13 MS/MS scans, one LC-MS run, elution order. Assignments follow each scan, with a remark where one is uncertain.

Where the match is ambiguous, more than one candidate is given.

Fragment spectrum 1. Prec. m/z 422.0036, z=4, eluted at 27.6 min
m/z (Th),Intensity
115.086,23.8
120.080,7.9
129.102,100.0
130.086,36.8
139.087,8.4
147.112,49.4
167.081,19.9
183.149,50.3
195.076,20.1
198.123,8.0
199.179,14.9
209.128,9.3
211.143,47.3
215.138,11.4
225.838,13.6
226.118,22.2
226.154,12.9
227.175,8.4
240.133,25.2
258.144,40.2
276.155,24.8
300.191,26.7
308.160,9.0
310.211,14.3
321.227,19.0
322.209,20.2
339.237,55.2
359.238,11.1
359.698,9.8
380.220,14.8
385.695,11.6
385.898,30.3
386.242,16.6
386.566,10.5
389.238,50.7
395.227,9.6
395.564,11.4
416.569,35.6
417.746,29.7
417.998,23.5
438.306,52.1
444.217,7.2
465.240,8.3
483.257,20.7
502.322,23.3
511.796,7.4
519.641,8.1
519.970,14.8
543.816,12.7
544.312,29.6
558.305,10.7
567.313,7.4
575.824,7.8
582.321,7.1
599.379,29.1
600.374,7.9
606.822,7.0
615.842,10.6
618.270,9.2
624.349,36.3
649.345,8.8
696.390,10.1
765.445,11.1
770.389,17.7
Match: KPIVPQKEPS(-h2o)PLLEK, probability 70%; or KPIVPQKE(-h2o)PSPLLEK, probability 20%
Peak labels, taking the likeliest candidate: 129.10 y1-H2O, 130.09 y1-NH3, 139.09 internal PS(-h2o)-CO, 147.11 y1, 167.08 internal PS(-h2o), 198.12 internal PQ-CO, 199.18 internal LL-CO, 209.13 b2-NH3, 211.14 b4-NH3 2+, 226.12 internal PQ, 226.15 b2, 227.18 internal LL, 258.14 y2-H2O, 276.16 y2, 300.19 y5 2+, 310.21 internal PIV, 321.23 b3-H2O, 322.21 b3-NH3, 339.24 b3, 389.24 y3, 395.23 b11 3+, 395.56 b11 3+ isotope, 416.57 y11 3+, 417.75 precursor-NH3 4+, 418.00 precursor-NH3 4+ isotope, 438.31 b4, 483.26 internal PQKE, 502.32 y4, 511.80 y9 2+, 519.64 y14 3+, 543.82 b10 2+, 567.31 y10-NH3 2+, 575.82 y10 2+, 599.38 y5, 615.84 y11-NH3 2+, 624.35 y11 2+, 765.45 y7

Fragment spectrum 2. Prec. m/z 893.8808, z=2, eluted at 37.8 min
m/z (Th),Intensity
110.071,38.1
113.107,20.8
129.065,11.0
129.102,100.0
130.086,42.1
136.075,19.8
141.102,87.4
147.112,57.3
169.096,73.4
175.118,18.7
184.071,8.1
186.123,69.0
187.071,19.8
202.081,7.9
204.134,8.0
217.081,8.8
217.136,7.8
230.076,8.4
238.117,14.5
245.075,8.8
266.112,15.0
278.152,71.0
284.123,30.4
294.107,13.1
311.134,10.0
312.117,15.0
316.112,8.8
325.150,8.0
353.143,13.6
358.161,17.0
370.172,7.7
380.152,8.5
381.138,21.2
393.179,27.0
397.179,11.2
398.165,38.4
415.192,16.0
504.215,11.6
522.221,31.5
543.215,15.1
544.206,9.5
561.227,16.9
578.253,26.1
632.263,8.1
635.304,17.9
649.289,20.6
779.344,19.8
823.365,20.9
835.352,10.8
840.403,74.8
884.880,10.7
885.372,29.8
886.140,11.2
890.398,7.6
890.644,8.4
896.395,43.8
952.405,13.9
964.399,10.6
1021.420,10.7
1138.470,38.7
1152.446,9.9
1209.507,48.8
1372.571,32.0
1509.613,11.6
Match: NDK(cam)YAGEEGMIEDMK, probability 75%; or none of these, probability 25%
Peak labels: 129.07 internal AG, 129.10 y1-H2O, 130.09 y1-NH3, 136.08 Imm-Y, 147.11 y1, 187.07 internal GE, 202.08 a2, 217.08 internal ED-CO, 230.08 b2, 245.08 internal ED, 278.15 y2, 316.11 internal GEE, 358.16 internal IED, 393.18 y3, 397.18 b3-H2O, 398.17 b3-NH3, 415.19 b3, 504.22 y4-H2O, 522.22 y4, 561.23 b4-NH3, 578.25 b4, 632.26 b5-NH3, 635.30 y5, 649.29 b5, 779.34 y13 2+, 823.37 y7, 835.35 b7, 884.88 precursor-H2O 2+, 885.37 precursor-NH3 2+, 952.41 y8, 964.40 b8, 1021.42 b9, 1138.47 y10, 1152.45 b10, 1209.51 y11, 1372.57 y12, 1509.61 b13

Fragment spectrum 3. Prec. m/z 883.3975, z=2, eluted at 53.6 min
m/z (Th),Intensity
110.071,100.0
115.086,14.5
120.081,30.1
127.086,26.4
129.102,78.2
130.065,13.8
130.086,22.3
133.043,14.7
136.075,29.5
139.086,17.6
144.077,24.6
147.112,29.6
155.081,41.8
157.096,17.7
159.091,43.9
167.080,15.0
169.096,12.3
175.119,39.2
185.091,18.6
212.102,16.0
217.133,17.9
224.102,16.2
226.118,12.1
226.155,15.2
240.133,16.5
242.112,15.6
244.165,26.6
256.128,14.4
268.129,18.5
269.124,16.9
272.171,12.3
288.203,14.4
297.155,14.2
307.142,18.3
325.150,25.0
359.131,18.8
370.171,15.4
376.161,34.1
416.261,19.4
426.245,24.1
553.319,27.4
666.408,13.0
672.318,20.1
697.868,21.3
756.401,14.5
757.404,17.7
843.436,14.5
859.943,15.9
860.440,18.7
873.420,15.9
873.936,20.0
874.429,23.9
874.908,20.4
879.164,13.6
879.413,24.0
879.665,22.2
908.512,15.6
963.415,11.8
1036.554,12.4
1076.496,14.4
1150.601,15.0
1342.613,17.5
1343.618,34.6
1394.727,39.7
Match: KPGQNFMC(cam)LWQS(-h2o)C(cam)K, probability 40%; or none of these, probability 60%
Peak labels: 120.08 Imm-F, 129.10 y1-H2O, 130.09 y1-NH3, 133.04 Imm-C(cam), 147.11 y1, 159.09 Imm-W, 226.16 b2, 307.14 y2, 376.16 y3, 963.42 b8, 1076.50 b9

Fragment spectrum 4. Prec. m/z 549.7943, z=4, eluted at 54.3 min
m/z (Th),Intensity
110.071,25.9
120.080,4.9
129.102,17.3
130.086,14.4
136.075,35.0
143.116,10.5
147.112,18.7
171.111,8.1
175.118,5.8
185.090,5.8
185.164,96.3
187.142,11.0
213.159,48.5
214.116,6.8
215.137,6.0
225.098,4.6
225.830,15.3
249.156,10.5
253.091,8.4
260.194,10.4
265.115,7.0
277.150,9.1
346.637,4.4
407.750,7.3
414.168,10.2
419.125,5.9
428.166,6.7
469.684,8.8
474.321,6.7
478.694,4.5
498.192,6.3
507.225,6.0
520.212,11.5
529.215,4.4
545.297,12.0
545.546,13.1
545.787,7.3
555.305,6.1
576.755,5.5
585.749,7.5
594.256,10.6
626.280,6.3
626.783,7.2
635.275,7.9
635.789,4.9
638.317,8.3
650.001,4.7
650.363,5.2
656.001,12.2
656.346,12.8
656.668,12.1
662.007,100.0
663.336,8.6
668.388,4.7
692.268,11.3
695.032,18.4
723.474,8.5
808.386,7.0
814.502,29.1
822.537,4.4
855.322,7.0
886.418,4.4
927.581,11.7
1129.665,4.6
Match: IVASSHDHGYTTLAT(-h2o)SVTLLK, probability 15%; or IVASSHDHGYTTLATS(-h2o)VTLLK, probability 15%; or none of these, probability 70%
Peak labels, taking the likeliest candidate: 110.07 Imm-H, 129.10 y1-H2O, 130.09 y1-NH3, 136.08 Imm-Y, 143.12 internal VA-CO, 147.11 y1, 171.11 internal VA, 185.16 a2, 187.14 y3 2+, 213.16 b2, 215.14 internal TL, 225.10 internal SH, 253.09 internal HD, 260.19 y2, 265.12 internal YT, 407.75 y8 2+, 474.32 y4, 545.30 precursor-H2O 4+, 545.55 precursor-NH3 4+, 626.28 b12-H2O 2+, 626.78 b12-H2O 2+ isotope, 638.32 y18 3+, 662.01 y19 3+, 695.03 y20 3+, 814.50 y8, 886.42 b9-H2O, 927.58 y9, 1129.67 y11

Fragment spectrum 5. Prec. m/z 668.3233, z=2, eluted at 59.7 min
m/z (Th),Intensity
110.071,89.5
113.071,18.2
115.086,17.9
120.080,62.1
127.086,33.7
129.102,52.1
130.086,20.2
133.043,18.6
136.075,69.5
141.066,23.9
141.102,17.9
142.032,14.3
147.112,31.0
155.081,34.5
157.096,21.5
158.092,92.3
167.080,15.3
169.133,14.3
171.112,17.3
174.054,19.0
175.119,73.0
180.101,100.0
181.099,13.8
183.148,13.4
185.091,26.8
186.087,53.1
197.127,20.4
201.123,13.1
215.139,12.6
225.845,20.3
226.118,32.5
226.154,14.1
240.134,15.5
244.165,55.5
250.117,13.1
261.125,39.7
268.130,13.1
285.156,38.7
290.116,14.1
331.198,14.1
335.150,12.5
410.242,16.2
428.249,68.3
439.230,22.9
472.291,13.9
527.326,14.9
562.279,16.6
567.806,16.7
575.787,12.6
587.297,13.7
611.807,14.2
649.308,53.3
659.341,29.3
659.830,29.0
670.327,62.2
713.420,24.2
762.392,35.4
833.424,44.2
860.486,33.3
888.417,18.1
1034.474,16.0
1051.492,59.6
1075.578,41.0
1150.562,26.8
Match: NAVW(diox)ALSNLC(cam)R, probability 90%
PTMs: dioxidation on W4 and carbamidomethylation on C10; Elemental formula: C56H90N18O18S; Precursor error: -6.0 ppm; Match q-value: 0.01
Peak labels: 133.04 Imm-C(cam), 158.09 a2, 175.12 y1, 186.09 b2, 268.13 b3-NH3, 285.16 b3, 335.15 y2, 428.25 internal LSNL, 562.28 y4, 575.79 y9 2+, 649.31 y5, 670.33 b6-NH3, 762.39 y6, 833.42 y7, 888.42 b8, 1034.47 y8-NH3, 1051.49 y8, 1150.56 y9

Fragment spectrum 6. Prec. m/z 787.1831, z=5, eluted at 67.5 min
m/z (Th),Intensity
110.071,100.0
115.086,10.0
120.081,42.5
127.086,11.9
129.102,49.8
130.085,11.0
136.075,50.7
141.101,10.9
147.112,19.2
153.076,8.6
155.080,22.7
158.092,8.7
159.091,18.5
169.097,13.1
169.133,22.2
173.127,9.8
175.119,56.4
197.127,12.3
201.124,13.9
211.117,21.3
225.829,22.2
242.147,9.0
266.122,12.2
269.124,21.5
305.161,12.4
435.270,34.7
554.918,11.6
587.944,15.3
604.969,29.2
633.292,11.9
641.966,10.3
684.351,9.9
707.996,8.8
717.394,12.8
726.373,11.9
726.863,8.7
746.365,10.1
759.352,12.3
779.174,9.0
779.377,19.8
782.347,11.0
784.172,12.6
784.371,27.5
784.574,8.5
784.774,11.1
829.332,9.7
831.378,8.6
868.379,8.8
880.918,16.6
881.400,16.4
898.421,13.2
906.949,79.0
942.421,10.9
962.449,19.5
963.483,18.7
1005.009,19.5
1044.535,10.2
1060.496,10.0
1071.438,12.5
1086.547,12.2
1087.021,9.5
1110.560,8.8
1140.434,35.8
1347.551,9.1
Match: none found

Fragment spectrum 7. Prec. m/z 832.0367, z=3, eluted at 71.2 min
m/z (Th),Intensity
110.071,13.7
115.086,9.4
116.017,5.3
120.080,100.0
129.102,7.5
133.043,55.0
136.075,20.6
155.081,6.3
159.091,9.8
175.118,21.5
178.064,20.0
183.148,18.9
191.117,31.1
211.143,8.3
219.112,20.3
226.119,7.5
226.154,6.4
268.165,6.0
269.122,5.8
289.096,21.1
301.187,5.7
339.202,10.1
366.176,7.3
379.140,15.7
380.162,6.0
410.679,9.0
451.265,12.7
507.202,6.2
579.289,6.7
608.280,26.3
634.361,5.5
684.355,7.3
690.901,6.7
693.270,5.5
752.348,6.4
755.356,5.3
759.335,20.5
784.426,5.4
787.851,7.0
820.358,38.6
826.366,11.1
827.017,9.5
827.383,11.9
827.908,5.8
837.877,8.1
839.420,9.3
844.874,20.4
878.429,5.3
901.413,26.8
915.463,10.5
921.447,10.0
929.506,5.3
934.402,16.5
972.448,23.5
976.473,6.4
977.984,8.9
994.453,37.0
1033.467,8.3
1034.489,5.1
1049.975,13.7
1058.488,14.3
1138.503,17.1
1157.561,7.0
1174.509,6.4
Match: FAC(cam)QWLNAH(cam)FEVNPDC(cam)SVSR, probability 50%; or FAC(cam)QWLNAHFE(cam)VNPDC(cam)SVSR, probability 20%; or none of these, probability 30%
Peak labels, taking the likeliest candidate: 110.07 Imm-H, 120.08 Imm-F, 133.04 Imm-C(cam), 159.09 Imm-W, 175.12 y1, 191.12 a2, 219.11 b2, 289.10 internal C(cam)Q, 379.14 b3, 410.68 y7 2+, 507.20 b4, 608.28 y5, 693.27 b5, 759.34 y18 3+, 787.85 y13 2+, 820.36 y7, 826.37 precursor-NH3 3+, 837.88 b13 2+, 844.87 y14 2+, 901.41 y15 2+, 934.40 y8, 994.45 y16 2+, 1033.47 y9, 1049.98 y17-NH3 2+, 1058.49 y17 2+, 1138.50 y18 2+

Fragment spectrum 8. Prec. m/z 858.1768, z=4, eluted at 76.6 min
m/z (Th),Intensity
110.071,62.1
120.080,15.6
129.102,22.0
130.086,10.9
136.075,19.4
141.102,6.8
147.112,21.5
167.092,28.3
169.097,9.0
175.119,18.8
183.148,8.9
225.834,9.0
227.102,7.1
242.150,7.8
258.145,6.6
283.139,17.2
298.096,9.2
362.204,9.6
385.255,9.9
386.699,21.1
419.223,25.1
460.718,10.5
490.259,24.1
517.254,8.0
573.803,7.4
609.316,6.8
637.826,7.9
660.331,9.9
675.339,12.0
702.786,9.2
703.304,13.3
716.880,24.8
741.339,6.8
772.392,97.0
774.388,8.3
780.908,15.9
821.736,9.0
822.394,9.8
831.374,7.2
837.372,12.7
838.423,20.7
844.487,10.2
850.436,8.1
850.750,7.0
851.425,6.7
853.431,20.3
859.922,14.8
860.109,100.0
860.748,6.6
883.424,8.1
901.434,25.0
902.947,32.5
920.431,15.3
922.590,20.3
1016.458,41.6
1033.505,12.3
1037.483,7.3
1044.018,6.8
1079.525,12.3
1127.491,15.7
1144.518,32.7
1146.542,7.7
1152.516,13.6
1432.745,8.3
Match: not identified

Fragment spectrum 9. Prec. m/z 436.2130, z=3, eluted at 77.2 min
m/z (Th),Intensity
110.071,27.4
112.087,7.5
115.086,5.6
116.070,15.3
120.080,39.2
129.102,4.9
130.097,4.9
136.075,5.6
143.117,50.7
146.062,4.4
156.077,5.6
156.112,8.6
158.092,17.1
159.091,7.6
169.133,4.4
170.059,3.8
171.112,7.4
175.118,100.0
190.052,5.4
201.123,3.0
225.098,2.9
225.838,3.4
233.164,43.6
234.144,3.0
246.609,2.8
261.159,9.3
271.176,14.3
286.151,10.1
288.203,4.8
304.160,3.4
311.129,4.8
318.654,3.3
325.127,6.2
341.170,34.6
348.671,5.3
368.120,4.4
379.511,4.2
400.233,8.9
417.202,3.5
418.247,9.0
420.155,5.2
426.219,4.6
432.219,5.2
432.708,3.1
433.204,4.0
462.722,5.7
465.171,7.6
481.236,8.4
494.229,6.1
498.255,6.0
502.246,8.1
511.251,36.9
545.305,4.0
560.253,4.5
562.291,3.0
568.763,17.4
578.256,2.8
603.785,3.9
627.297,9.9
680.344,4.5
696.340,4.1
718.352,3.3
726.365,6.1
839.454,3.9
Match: none found

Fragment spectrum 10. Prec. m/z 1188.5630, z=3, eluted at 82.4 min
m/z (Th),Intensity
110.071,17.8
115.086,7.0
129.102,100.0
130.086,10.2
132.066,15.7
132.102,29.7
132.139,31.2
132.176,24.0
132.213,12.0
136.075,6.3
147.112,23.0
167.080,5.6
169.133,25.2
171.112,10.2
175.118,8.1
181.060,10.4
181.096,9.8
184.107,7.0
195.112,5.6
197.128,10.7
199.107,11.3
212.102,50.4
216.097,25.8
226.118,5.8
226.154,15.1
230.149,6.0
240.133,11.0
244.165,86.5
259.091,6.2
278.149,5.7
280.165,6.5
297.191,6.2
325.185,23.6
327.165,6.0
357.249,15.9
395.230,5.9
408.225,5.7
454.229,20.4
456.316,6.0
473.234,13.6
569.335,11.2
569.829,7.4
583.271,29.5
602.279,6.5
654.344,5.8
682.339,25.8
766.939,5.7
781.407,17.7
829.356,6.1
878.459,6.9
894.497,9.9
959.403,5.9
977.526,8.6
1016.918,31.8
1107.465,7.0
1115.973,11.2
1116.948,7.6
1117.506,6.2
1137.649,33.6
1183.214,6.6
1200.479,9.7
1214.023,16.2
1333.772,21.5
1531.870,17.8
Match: SQKEED(-h2o)EQEDLTKDMEDPTPVPNIEEVVLPK, probability 10%; or SQKEEDEQED(-h2o)LTKDMEDPTPVPNIEEVVLPK, probability 10%; or SQKEEDE(-h2o)QEDLTKDMEDPTPVPNIEEVVLPK, probability 5%; or SQKEEDEQE(-h2o)DLTKDMEDPTPVPNIEEVVLPK, probability 5%; or none of these, probability 70%
Peak labels, taking the likeliest candidate: 129.10 y1-H2O, 130.09 y1-NH3, 147.11 y1, 216.10 b2, 226.15 y2-H2O, 244.17 y2, 325.19 internal PNI, 327.17 b3-NH3, 357.25 y3, 395.23 internal PTPV, 408.23 internal PVPN, 454.23 internal PNIE, 456.32 y4, 473.23 b4, 569.34 y10 2+, 583.27 internal PNIEE, 602.28 b5, 682.34 internal PNIEEV, 829.36 b14 2+, 959.40 b16 2+, 1016.92 b17 2+, 1107.47 b19-NH3 2+, 1115.97 b19 2+, 1137.65 y10, 1214.02 b21 2+, 1333.77 y12, 1531.87 y14

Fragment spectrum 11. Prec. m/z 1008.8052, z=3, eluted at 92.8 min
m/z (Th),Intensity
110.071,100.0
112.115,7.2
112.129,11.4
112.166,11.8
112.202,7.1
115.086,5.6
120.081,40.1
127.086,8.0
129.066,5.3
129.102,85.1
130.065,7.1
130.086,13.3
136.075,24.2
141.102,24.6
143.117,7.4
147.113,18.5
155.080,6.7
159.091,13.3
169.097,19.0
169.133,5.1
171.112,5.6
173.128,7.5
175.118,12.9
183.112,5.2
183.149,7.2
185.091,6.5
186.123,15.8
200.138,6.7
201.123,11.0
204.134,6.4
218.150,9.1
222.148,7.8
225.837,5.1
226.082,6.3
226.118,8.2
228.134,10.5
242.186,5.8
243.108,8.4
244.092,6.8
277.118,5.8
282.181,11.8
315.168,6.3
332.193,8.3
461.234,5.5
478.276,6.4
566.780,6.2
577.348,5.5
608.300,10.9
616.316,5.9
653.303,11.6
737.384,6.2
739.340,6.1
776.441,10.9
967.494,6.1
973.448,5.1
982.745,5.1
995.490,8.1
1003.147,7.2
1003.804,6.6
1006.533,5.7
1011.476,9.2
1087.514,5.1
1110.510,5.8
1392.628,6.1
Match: (cam)-LKNQEYETLDHLEC(cam)DLNLMFENAK, probability 20%; or LKNQEYETLDH(cam)LEC(cam)DLNLMFENAK, probability 5%; or none of these, probability 75%
Peak labels, taking the likeliest candidate: 110.07 Imm-H, 120.08 Imm-F, 129.10 y1-H2O, 130.09 y1-NH3, 136.08 Imm-Y, 141.10 b2-H2O 2+, 143.12 a1, 147.11 y1, 171.11 b1, 200.14 y2-H2O, 201.12 y2-NH3, 218.15 y2, 226.08 internal EN-H2O, 228.13 internal LN, 243.11 internal NQ, 244.09 internal EN, 277.12 internal FE, 282.18 b2-NH3, 315.17 y3-NH3, 332.19 y3, 461.23 y4, 608.30 y5, 739.34 y6

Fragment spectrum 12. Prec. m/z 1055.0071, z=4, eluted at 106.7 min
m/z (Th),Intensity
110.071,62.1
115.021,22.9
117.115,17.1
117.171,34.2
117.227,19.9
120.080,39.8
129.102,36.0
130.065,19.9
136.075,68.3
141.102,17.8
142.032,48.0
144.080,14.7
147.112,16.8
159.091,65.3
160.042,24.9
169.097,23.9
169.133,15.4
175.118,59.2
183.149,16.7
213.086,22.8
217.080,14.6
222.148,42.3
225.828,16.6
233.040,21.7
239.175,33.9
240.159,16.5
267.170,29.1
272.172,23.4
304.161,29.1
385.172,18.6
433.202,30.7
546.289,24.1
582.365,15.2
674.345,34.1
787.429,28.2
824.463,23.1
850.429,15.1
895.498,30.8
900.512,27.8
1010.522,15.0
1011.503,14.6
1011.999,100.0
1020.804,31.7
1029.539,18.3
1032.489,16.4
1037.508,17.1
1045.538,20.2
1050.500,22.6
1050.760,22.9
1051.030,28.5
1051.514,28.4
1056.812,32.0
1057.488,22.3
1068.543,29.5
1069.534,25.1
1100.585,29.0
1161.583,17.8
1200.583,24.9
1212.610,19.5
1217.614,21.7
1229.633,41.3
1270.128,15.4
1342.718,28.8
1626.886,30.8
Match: QVLLH(cam)WGYYPDSYDTWIPASEIEASVEDAPTPEKPR, probability 25%; or none of these, probability 75%
Peak labels: 110.07 Imm-H, 136.08 Imm-Y, 159.09 Imm-W, 175.12 y1, 272.17 y2, 385.17 internal PASE, 824.46 y7, 895.50 y8, 1010.52 y9, 1012.00 y19 2+, 1037.51 b8-NH3, 1050.50 precursor-H2O 4+, 1050.76 precursor-NH3 4+, 1068.54 y20 2+, 1161.58 y21 2+, 1200.58 b9-NH3, 1217.61 b9

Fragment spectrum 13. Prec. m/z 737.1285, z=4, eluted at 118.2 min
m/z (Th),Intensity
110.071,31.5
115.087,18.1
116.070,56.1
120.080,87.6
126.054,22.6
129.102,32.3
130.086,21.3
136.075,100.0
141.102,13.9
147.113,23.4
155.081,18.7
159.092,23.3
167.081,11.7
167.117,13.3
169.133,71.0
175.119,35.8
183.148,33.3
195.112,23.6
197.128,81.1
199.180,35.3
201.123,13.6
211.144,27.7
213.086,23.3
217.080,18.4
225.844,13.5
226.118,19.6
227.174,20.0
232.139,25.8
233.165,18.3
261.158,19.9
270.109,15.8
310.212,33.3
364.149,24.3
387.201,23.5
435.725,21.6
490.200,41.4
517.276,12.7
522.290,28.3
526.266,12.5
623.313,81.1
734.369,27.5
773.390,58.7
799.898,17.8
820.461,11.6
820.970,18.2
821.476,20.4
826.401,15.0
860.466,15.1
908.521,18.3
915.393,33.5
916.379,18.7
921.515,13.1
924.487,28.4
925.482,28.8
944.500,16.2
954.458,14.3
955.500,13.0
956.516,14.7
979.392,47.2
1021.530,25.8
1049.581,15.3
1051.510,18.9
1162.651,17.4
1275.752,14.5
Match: LIAGPAANSLPPIVDPDPLIPC(cam)DLM(ox)DGR as its M+2 isotope, probability 60%; or none of these, probability 40%
Peak labels: 175.12 y1, 199.18 a2, 227.17 b2, 232.14 y2, 490.20 y8 2+, 908.52 b10, 915.39 y8-CH4SO, 979.39 y8

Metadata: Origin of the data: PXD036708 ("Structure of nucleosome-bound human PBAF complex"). The sample was taken from Homo sapiens. Experimental condition: strain: Expi293F; material: purified recombinant PBAF complex bound to acetylated nucleosome; treatment: DSS cross-linking with ADP-BeF3. The digesting enzyme was trypsin. MS/MS on Q Exactive, fragmentation by HCD.